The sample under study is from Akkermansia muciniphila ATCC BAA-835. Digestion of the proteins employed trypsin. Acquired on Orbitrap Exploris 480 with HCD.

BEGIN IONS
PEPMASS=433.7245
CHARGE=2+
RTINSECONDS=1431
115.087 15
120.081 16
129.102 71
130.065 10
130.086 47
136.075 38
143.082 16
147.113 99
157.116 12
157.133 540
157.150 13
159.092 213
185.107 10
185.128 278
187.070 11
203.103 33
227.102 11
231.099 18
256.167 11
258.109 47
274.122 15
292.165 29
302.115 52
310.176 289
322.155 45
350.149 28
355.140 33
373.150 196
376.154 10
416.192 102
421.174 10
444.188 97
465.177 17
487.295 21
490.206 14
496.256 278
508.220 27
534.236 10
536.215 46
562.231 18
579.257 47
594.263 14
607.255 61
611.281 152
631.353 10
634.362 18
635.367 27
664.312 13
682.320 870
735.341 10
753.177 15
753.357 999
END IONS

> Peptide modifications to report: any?
No, there is none to report.

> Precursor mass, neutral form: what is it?
Evaluating 2 × (m/z − 1.00728) gives 865.434 Da.

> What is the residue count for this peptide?
7 residues long.

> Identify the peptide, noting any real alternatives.
LAADWYK
Confidence: 0.99

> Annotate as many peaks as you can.
753.357 y6
682.320 y5
157.133 a2
310.176 y2
185.128 b2
496.256 y3
159.092 imm W
373.150 internal ADW
611.281 y4
147.113 y1
444.188 internal AADW
129.102 y1-18
302.115 internal DW
258.109 internal AAD
130.086 y1-17
536.215 internal ADWY
322.155 internal WY-28
136.075 imm Y
292.165 y2-18
350.149 internal WY
465.177 internal DWY
143.082 internal AA
115.087 internal AA-28
664.312 y5-18
256.167 b3
187.070 internal AD
735.341 y6-18

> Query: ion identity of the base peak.
The signal at m/z 753.357 is annotated y6: the last 6 residues (AADWYK), charge 1+.

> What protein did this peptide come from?
Alpha-N-acetylglucosaminidase (Amuc_1220, B2URG0), residues 283 to 289.

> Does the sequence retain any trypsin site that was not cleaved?
None were missed.

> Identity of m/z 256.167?
Identity of m/z 256.167: b3 - the first 3 residues (LAA), charge 1+.